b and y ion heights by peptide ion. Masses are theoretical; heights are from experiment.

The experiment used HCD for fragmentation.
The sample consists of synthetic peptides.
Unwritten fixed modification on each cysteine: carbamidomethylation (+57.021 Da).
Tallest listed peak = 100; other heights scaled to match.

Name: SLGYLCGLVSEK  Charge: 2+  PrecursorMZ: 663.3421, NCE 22
[147.1128 6] <y_1>,
[201.1234 55] <b_2>,
[258.1448 27] <b_3>,
[276.1554 5] <y_2>,
[363.1874 39] <y_3>,
[421.2082 30] <b_4>,
[453.2417 11] <y_8^2>,
[462.2558 15] <y_4>,
[534.2922 20] <b_5>,
[534.7733 8] <y_9^2>,
[563.2841 36] <y_10^2>,
[575.3399 3] <y_5>,
[619.8261 7] <y_11^2>,
[632.3614 31] <y_6>,
[694.3229 7] <b_6>,
[751.3444 2] <b_7>,
[792.3920 77] <y_7>,
[864.4284 6] <b_8>,
[905.4761 79] <y_8>,
[963.4968 13] <b_9>,
[1050.5288 2] <b_10>,
[1068.5394 16] <y_9>,
[1125.5609 100] <y_10>,
[1179.5714 2] <b_11>

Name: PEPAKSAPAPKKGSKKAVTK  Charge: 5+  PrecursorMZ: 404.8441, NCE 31
[147.1128 20] <y_1>,
[227.1026 95] <b_2>,
[248.1605 41] <y_2>,
[262.1474 7] <b_5^2>,
[273.6841 11] <y_5^2>,
[305.6634 4] <b_6^2>,
[316.2063 8] <y_9^3>,
[324.1554 17] <b_3>,
[341.1819 19] <b_7^2>,
[347.2289 14] <y_3>,
[391.2556 30] <y_11^3>,
[395.1925 29] <b_4>,
[409.7584 22] <y_8^2>,
[414.9346 4] <y_12^3>,
[418.2660 43] <y_4>,
[425.2269 7] <b_9^2>,
[447.2855 85] <y_13^3>,
[470.9646 11] <y_14^3>,
[473.8058 21] <y_9^2>,
[499.9752 11] <y_15^3>,
[523.2875 4] <b_5>,
[537.8533 17] <y_10^2>,
[542.6735 9] <y_16^3>,
[546.3610 15] <y_5>,
[586.3797 100] <y_11^2>,
[621.8983 26] <y_12^2>,
[625.3668 6] <b_19^3>,
[670.4246 48] <y_13^2>,
[749.4592 6] <y_15^2>,
[818.5094 15] <y_8>,
[946.6044 11] <y_9>

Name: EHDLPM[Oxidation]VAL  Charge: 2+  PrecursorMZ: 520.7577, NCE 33
[132.1019 26] <y_1>,
[203.1390 28] <y_2>,
[267.1088 6] <b_2>,
[296.6399 41] <b_5^2>,
[302.2074 1] <y_3>,
[370.1576 76] <b_6^2>,
[382.1357 16] <b_3>,
[419.6918 6] <b_7^2>,
[495.2198 55] <b_4>,
[546.2956 3] <y_5>,
[592.2725 25] <b_5>,
[739.3079 100] <b_6>,
[838.3763 29] <b_7>,
[909.4135 7] <b_8>

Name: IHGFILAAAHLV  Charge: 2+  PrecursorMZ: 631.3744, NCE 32
[118.0863 1] <y_1>,
[231.1703 6] <y_2>,
[251.1503 100] <b_2>,
[308.1717 22] <b_3>,
[368.2292 27] <y_3>,
[412.2449 3] <b_8^2>,
[439.2664 8] <y_4>,
[455.2401 13] <b_4>,
[510.3035 8] <y_5>,
[516.2929 34] <b_10^2>,
[568.3242 12] <b_5>,
[572.8349 7] <b_11^2>,
[574.8324 27] <y_11^2>,
[581.3406 8] <y_6>,
[681.4083 5] <b_6>,
[694.4246 12] <y_7>,
[752.4454 6] <b_7>,
[807.5087 7] <y_8>,
[823.4825 12] <b_8>,
[894.5196 48] <b_9>,
[954.5771 7] <y_9>,
[1011.5986 38] <y_10>,
[1031.5785 4] <b_10>

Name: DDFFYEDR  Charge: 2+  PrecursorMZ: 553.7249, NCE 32
[175.1190 28] <y_1>,
[231.0612 29] <b_2>,
[290.1459 19] <y_2>,
[378.1296 16] <b_3>,
[419.1885 19] <y_3>,
[582.2518 100] <y_4>,
[729.3203 84] <y_5>,
[876.3887 25] <y_6>

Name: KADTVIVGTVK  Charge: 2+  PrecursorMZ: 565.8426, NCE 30
[147.1128 81] <y_1>,
[200.1394 21] <b_2>,
[246.1812 25] <y_2>,
[258.1448 6] <b_5^2>,
[315.1663 32] <b_3>,
[347.2289 9] <y_3>,
[364.2211 6] <b_7^2>,
[404.2504 40] <y_4>,
[416.2140 6] <b_4>,
[443.2556 4] <b_9^2>,
[503.3188 32] <y_5>,
[515.2824 15] <b_5>,
[616.4028 47] <y_6>,
[628.3665 19] <b_6>,
[715.4713 25] <y_7>,
[727.4349 17] <b_7>,
[784.4564 8] <b_8>,
[816.5189 36] <y_8>,
[885.5040 17] <b_9>,
[931.5459 92] <y_9>,
[984.5724 23] <b_10>,
[1002.5830 100] <y_10>

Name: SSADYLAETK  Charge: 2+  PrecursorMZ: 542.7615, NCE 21
[147.1128 17] <y_1>,
[175.0713 62] <b_2>,
[246.1084 10] <b_3>,
[248.1605 31] <y_2>,
[361.1354 24] <b_4>,
[362.6974 2] <y_6^2>,
[377.2031 14] <y_3>,
[448.2402 36] <y_4>,
[455.7295 14] <y_8^2>,
[499.2455 10] <y_9^2>,
[524.1987 17] <b_5>,
[561.3243 38] <y_5>,
[637.2828 14] <b_6>,
[708.3199 7] <b_7>,
[724.3876 38] <y_6>,
[837.3625 7] <b_8>,
[839.4146 62] <y_7>,
[910.4517 100] <y_8>,
[938.4102 5] <b_9>,
[997.4836 5] <y_9>

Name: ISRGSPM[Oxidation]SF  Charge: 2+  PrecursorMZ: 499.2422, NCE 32
[166.0863 68] <y_1>,
[201.1234 2] <b_2>,
[251.1426 3] <b_5^2>,
[253.1183 79] <y_2>,
[299.6690 38] <b_6^2>,
[357.2245 8] <b_3>,
[373.1867 32] <b_7^2>,
[400.1537 5] <y_3>,
[414.2459 3] <b_4>,
[416.7027 15] <b_8^2>,
[497.2065 12] <y_4>,
[501.2780 67] <b_5>,
[598.3307 5] <b_6>,
[745.3661 100] <b_7>,
[797.3610 4] <y_7>,
[832.3982 31] <b_8>,
[884.3931 12] <y_8>

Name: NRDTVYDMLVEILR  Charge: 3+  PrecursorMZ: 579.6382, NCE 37
[175.1190 18] <y_1>,
[271.1513 1] <b_2>,
[288.2030 6] <y_2>,
[386.1783 2] <b_3>,
[401.2871 22] <y_3>,
[432.6960 3] <b_7^2>,
[487.2259 12] <b_4>,
[530.3297 54] <y_4>,
[586.2944 31] <b_5>,
[629.3981 83] <y_5>,
[742.4822 32] <y_6>,
[749.3577 7] <b_6>,
[864.3846 100] <b_7>,
[873.5226 12] <y_7>,
[988.5496 11] <y_8>,
[995.4251 35] <b_8>,
[1108.5092 10] <b_9>,
[1151.6129 1] <y_9>